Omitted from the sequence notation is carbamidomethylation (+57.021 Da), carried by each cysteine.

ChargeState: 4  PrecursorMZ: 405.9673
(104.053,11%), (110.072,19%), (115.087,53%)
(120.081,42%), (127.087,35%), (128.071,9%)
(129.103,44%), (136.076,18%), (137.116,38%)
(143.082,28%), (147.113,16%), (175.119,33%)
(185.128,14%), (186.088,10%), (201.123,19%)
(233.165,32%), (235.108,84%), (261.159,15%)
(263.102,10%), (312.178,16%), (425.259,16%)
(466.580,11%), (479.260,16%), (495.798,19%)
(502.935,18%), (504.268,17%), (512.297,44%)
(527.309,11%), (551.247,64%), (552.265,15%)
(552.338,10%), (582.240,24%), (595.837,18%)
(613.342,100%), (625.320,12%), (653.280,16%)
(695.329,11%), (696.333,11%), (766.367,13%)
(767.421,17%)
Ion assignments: 175.119 [y1 +R], 312.178 [y2 +H], 425.259 [y3 +L], 512.297 [y4 +S], 613.342 [y5 +T], 527.309 [y9 2+], 595.837 [y10 2+ +H], 479.260 [y12 3+ +NM], 502.935 [y13 3+ +A], 186.088 [b2 +(carb)-AA], 104.053 [imm. M], 110.072 [imm. H]
Candidates, best first:
  (carb)-AANMHAQIKTSLHR [confident, 99%]
Modifications: carbamylation on the N-terminus
Theoretical neutral mass: 1619.8314 Da
Precursor mass error: +5.3 ppm
Share of listed intensity explained: 31%
Bond coverage: 9 of 13
Protein: Growth/differentiation factor 15 (GDF15, Q99988)
Protein positions: 250-263
Protein's organism: Homo sapiens
Measured neutral mass: 1619.840 Da
Order not fixed by the main ion series: N3-M4, A6-K9

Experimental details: The material is from Homo sapiens. Conditions of this sample: material: FFPE prostate tissue; extract: whole cell protein extract; method: super-SILAC spike-in, SAX fractionation, Q Exactive. Peptides were produced with trypsin as the protease. Fragmented by HCD.